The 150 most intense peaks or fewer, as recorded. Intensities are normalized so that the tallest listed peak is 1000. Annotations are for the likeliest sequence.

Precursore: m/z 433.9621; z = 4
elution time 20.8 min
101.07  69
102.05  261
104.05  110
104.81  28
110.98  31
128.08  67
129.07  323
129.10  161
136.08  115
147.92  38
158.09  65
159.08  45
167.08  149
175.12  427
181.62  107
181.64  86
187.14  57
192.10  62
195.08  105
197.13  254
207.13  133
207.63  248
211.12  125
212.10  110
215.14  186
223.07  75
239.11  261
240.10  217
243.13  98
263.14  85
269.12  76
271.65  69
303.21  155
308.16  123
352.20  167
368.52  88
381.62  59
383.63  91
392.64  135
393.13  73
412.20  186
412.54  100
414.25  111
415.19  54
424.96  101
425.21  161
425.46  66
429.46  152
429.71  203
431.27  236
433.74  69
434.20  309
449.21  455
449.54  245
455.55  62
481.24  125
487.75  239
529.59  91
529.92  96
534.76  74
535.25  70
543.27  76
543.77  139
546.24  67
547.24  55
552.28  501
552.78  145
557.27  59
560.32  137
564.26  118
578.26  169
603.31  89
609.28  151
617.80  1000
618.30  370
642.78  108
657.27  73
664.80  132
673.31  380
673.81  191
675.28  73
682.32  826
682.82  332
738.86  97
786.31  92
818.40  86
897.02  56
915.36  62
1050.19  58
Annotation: 175.12: y1+ +R | 303.21: y2+ +K | 431.27: y3+ +Q | 560.32: y4+ +E | 818.40: y6+ +EE | 487.75: y7++ +R | 552.28: y8++ +E | 368.52: y8+++ | 617.80: y9++ +M | 412.20: y9+++ | 682.32: y10++ +E | 738.86: y11++ +L | 158.09: y1-NH3+ | 414.25: y3-NH3+ | 207.63: y3-NH3++ | 271.65: y4-H2O++ | 543.27: y8-H2O++ | 543.77: y8-NH3++ | 609.28: y9-NH3++ | 673.31: y10-H2O++ | 239.11: b2-H2O+ | 240.10: b2-NH3+ | 352.20: b3-H2O+ | 481.24: b4-H2O+ | 578.26: b9-H2O++ | 642.78: b10-H2O++ | 101.07: a1+ | 429.46: precursor-H2O++++ | 429.71: precursor-NH3++++ | 215.14: internal-LE-CO | 243.13: internal-LE | 546.24: internal-EMER | 102.05: imm. E | 104.05: imm. M | 412.54: y9+++ iso1 | 552.78: y8++ iso1 | 618.30: y9++ iso1 | 673.81: y10-H2O++ iso1 | 682.82: y10++ iso1
ID: QQLEMEREEEQKR
Chance of being right: 99%
Calculated mass: 1731.8210 Da | Intensity explained: 61% | Backbone bonds with an ion: 10 of 12 | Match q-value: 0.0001

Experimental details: Sampled organism(s): Arabidopsis thaliana. The sample: genotype: DCS2 overexpression (YFP tag); treatment: immunoprecipitation bait DCS2 (YFP tag). Digestion: trypsin. Fragmentation was carried out by HCD, with Orbitrap Fusion as the instrument.